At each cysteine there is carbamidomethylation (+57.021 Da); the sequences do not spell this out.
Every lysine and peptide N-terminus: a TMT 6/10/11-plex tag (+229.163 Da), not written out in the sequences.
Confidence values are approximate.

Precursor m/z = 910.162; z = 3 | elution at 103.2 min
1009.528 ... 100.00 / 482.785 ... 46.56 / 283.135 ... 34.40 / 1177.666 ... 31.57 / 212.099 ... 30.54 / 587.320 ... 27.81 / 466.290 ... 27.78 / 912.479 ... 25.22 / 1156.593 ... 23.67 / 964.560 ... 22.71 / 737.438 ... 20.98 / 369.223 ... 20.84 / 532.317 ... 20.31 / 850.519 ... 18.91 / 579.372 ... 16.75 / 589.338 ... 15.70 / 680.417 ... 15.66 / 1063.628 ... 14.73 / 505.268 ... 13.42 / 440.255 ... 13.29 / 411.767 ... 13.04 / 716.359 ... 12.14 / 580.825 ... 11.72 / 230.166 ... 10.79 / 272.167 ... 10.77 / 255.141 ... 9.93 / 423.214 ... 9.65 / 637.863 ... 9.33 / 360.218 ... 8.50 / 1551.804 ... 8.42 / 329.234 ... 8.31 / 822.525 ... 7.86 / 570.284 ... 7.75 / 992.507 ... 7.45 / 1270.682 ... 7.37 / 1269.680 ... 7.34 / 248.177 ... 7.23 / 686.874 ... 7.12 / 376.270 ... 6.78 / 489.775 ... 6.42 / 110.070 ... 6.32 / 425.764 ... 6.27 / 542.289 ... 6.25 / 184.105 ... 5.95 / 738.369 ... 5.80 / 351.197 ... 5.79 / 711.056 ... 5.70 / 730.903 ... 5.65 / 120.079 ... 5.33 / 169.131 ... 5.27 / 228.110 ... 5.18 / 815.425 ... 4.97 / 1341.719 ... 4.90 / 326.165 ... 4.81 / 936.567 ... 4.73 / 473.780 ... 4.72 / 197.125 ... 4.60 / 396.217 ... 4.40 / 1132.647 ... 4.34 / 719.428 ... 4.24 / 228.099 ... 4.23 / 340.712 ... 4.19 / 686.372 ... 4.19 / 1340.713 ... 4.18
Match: VHLTGINVNPNALFPPVEFPAPR 99%
Calculated mass: 2727.5063 Da
Matched intensity: 90%
Cleavages seen: 20 of 22
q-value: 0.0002
Protein match: Fatty acid synthase (Fasn, P19096)
Residues: 803-825
Taxon: Mus musculus
Neutral mass: 2727.464 Da
Assignments:
y2 272.17
y4 440.26
y5 587.32
y6 716.36
y7 815.43
y8 912.48
y9 1009.53
y9^2 505.27
y10 1156.59
y11 1269.68
y12 1340.71
y14 1551.80
b1 329.23
b2 466.29
b3 579.37
b4 680.42
b4^2 340.71
b5 737.44
b5^2 369.22
b6 850.52
b6^2 425.76
b7 964.56
b7^2 482.79
b8 1063.63
b8^2 532.32
b9 1177.67
b9^2 589.34
b10^2 637.86
y2-17 255.14
y9-17 992.51
b5-18 719.43
b5-18^2 360.22
b7-18^2 473.78
b9-17^2 580.83
b11-17^2 686.37
a6 822.53
a7 936.57
internal-PV-28 169.13
internal-NP-28 184.11
internal-PV 197.13
internal-NP 212.10
internal-PNA 283.14
internal-PVE 326.17
internal-PNAL 396.22
internal-PPVE 423.21
internal-PPVEF 570.28
immonium H 110.07
immonium F 120.08
intact tag 230.17
y11 isotope 1270.68
y12 isotope 1341.72

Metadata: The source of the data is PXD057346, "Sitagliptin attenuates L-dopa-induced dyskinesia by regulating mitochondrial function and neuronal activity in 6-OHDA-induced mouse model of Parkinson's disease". The material is from Mus musculus. The sample: run type: fraction series; material: striatum; mixed conditions: vehicle + L-dopa and sitagliptin + L-dopa; fraction: fraction 03. Digest: trypsin. Instrument and fragmentation method: Orbitrap Exploris 240, HCD.